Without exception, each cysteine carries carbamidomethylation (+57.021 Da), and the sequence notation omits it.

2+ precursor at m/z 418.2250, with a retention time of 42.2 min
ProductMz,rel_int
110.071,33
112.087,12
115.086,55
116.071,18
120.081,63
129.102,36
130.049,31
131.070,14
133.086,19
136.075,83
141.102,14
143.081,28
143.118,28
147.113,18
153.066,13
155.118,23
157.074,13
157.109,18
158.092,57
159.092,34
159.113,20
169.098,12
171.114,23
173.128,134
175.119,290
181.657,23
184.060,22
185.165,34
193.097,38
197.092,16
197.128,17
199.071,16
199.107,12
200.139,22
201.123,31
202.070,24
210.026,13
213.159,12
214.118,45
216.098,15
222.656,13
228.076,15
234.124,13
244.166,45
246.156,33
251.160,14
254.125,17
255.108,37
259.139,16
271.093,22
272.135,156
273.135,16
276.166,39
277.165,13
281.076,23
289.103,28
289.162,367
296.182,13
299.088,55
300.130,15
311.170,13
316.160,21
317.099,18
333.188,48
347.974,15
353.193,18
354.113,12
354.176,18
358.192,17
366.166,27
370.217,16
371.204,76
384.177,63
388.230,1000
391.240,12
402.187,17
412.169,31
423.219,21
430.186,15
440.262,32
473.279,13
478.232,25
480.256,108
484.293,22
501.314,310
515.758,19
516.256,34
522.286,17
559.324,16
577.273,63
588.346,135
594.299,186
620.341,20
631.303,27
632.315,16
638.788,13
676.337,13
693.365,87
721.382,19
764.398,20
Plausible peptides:
  AAVNFGTR (confidence 99%)
Molecular formula: C36H58N12O11; Theoretical neutral mass: 834.4348 Da; Precursor mass error: +0.8 ppm; Explained intensity: 22%; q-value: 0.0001; Taxon: Mycobacterium tuberculosis; Order not shown by the fragments: none
Annotated peaks: 175.119 y1, 276.166 y2, 333.188 y3, 480.256 y4, 594.299 y5, 693.365 y6, 764.398 y7, 143.081 b2, 157.109 y1-H2O, 158.092 y1-NH3, 259.139 y2-NH3, 316.160 y3-NH3, 577.273 y5-NH3, 676.337 y6-NH3, 115.086 a2, 112.087 R-NH3 immonium, 120.081 F immonium

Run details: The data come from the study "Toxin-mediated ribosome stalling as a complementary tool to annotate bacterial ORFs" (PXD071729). Organism: Mycobacterium tuberculosis H37Rv. The proteins had been digested by trypsin. Spectra were acquired on Orbitrap Eclipse.